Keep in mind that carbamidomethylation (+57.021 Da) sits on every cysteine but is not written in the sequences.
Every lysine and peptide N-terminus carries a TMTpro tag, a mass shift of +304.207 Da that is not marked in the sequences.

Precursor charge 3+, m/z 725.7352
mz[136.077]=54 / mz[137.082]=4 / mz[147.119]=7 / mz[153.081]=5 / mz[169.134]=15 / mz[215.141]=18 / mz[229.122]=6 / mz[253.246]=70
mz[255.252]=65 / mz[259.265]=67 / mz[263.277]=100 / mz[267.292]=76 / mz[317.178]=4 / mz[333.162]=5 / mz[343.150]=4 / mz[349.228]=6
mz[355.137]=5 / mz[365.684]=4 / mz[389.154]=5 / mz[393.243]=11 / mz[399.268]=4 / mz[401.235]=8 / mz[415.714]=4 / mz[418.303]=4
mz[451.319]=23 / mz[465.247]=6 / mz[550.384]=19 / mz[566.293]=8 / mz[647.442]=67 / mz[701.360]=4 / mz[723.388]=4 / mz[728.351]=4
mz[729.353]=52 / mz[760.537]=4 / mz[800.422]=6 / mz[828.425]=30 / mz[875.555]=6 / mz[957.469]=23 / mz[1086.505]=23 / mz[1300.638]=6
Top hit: CTYVEEITDLPVK
ID confidence: confident
Mods: only the fixed ones; Chemical formula: C85[13C]14H161N17[15N]4O30S; Precursor mass error: +2.2 ppm; Intensity explained: 39%; Protein's organism: Cricetulus griseus; Measured neutral mass: 2174.184 Da; Peptide ends: one end was not made by the enzyme; Order not shown by the fragments: I7-T8
Fragment assignments: 136.08 -> Imm-Y; 137.08 -> Imm-Y iso1; 451.32 -> y1; 465.25 -> b1; 550.38 -> y2; 566.29 -> b2; 647.44 -> y3; 701.36 -> a3; 729.35 -> b3; 760.54 -> y4; 828.43 -> b4; 875.56 -> y5; 957.47 -> b5; 1086.51 -> b6; 1300.64 -> b8

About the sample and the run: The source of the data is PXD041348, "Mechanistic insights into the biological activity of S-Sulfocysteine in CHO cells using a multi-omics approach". The sample analysed here came from Cricetulus griseus. Conditions of this sample: run type: fraction series; strain: CHO-K1 GS; material: cells; extract: tryptic peptides, high pH reversed-phase fraction; fraction: fraction 2. Peptides were produced with trypsin as the protease. For these measurements the instrument was timsTOF Pro.